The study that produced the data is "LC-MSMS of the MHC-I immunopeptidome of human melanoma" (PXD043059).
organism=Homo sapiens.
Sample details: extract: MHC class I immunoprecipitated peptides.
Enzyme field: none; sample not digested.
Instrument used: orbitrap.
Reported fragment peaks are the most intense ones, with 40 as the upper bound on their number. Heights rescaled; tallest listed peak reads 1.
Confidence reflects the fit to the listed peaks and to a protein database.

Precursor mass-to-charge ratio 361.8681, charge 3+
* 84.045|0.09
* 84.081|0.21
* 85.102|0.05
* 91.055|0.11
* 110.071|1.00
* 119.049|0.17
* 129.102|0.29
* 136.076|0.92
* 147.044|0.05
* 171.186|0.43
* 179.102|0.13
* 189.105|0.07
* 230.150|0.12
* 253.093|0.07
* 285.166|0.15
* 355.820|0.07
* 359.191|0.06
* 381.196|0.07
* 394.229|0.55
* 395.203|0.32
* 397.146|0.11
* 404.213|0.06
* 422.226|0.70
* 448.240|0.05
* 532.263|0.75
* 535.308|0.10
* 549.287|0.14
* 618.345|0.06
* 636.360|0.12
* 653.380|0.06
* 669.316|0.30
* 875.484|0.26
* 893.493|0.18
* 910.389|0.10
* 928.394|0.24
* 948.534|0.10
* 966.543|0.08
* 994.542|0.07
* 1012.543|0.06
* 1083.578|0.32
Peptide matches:
1. RQHLTKETA	near certain
PTMs: none
Monoisotopic mass: 1082.5833 Da
Precursor mass error: -0.7 ppm
Explained intensity: 54%
Backbone bonds with an ion: 6 of 8
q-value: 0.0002
Precursor neutral mass: 1082.582 Da
Peak assignments:
m/z 84.045: imm(E-H2O)
m/z 84.081: imm(K-NH3)
m/z 110.071: imm(H)
m/z 230.150: int. TK
m/z 285.166: b2
m/z 359.191: int. TKE
m/z 394.229: a3
m/z 404.213: b3-H2O
m/z 422.226: b3
m/z 448.240: y4
m/z 532.263: y5-NH3
m/z 535.308: b4
m/z 549.287: y5
m/z 618.345: b5-H2O
m/z 636.360: b5
m/z 875.484: b7-H2O
m/z 893.493: b7
m/z 966.543: a8
m/z 994.542: b8